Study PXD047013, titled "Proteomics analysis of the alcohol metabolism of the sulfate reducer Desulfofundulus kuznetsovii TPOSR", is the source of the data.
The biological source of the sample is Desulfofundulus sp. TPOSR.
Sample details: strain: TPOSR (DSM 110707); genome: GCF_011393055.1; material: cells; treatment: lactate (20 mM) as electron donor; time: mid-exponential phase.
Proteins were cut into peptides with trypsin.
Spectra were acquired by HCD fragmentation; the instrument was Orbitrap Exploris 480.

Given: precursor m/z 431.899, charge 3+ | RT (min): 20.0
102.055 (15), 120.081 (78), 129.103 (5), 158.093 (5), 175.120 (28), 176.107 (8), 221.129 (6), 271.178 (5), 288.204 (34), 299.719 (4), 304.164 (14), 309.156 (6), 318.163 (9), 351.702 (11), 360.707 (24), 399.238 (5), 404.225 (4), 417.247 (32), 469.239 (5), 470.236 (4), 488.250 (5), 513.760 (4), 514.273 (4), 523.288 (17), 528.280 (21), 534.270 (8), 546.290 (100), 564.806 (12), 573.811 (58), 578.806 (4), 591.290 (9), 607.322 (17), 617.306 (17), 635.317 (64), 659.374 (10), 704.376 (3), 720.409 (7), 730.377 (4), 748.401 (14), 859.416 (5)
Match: none found